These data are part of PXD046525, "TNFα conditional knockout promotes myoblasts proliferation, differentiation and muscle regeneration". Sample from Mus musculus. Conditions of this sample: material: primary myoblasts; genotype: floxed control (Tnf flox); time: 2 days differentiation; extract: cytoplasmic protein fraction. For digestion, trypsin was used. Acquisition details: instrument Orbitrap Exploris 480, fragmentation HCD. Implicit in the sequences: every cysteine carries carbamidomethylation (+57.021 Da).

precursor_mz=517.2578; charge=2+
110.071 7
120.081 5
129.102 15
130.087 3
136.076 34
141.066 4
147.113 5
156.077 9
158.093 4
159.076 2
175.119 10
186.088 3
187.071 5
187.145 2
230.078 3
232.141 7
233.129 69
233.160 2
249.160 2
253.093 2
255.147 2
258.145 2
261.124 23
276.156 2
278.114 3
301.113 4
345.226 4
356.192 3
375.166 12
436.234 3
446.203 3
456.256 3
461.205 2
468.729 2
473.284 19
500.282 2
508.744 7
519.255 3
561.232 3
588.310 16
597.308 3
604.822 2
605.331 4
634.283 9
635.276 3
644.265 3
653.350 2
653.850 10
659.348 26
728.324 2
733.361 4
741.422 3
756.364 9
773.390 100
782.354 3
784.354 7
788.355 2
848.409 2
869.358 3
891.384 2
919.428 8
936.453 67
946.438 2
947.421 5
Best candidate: PYNADQLGR
Reliability: 99%
Theoretical neutral mass: 1032.4989 Da
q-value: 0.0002
Protein: Pyroglutamyl-peptidase 1 (Pgpep1, Q9ESW8)
Organism: Mus musculus
Residues the ladder does not order: none
Ions assigned: imm(Y) at 136.076 | y1-NH3 at 158.093 | int(AD-CO) at 159.076 | y1 at 175.119 | int(NA) at 186.088 | int(AD) at 187.071 | y2 at 232.141 | a2 at 233.129 | b2 at 261.124 | int(YN) at 278.114 | int(NAD) at 301.113 | y3 at 345.226 | b3 at 375.166 | b4 at 446.203 | y4-NH3 at 456.256 | y8^2 at 468.729 | y4 at 473.284 | parent-NH3^2 at 508.744 | b5 at 561.232 | y5 at 588.310 | y6 at 659.348 | y7-NH3 at 756.364 | y7 at 773.390 | y8-NH3 at 919.428 | y8 at 936.453